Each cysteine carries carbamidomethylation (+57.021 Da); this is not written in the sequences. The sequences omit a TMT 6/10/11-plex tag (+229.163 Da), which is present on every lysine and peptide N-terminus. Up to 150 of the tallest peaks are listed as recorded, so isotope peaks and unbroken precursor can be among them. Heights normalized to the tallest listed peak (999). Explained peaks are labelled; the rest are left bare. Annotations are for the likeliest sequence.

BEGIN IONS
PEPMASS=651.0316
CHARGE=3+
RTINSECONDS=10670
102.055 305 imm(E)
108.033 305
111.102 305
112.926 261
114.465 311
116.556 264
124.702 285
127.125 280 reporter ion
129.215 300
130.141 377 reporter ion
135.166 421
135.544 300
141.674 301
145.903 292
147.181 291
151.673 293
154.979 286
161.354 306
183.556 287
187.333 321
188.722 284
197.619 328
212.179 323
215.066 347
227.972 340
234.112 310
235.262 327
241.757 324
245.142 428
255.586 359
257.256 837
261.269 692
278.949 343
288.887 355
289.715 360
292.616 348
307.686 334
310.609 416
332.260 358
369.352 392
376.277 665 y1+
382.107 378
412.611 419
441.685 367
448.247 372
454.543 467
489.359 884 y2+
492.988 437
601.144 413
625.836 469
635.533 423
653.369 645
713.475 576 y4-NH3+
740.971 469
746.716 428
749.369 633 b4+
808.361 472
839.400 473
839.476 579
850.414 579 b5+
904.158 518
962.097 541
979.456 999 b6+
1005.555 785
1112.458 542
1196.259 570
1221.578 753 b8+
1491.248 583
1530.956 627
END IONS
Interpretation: NFEETELEQLIK
Match probability: 0.98
Modifications: only the fixed ones
Calculated monoisotopic mass: 1950.0716 Da
Error: +0.7 ppm
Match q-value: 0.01
Organism: Mytilus galloprovincialis
Precursor neutral mass: 1950.073 Da
Residues the ladder does not order: N1-E4, L7-E8, Q9-L10

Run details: Biological source: Mytilus galloprovincialis. The proteins had been digested by trypsin. Instrument: LTQ Orbitrap Elite.